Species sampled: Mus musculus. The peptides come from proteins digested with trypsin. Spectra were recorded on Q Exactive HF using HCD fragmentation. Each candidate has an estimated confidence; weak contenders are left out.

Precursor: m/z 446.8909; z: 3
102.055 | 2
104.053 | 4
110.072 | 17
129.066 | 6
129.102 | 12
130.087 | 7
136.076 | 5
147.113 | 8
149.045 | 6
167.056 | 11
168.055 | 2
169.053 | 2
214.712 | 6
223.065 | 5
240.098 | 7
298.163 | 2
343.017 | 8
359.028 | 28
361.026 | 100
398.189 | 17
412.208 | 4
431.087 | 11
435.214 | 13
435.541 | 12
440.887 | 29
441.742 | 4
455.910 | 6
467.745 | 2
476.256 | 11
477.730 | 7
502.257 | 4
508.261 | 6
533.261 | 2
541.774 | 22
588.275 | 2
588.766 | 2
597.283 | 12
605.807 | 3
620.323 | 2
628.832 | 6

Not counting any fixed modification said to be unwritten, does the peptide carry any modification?
None.

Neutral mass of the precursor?
By the relation M = (m/z − 1.00728) × 3, M is 1337.651 Da.

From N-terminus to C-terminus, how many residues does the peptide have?
Residues: 10.

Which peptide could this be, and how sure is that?
  QQMAREYREK (confidence 0.99)

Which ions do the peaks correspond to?
y1 = 147.113, y4(2+) = 298.163, y7(2+) = 476.256, y8(2+) = 541.774, y9(2+) = 605.807, y1-H2O = 129.102, y1-NH3 = 130.087, y7-NH3(2+) = 467.745, y8-NH3(2+) = 533.261, b2-NH3 = 240.098, b9-NH3(2+) = 588.275, prec-H2O(3+) = 440.887, Imm-E = 102.055, Imm-M = 104.053, Imm-Y = 136.076

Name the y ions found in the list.
y1, y4, y7, y8 and y9.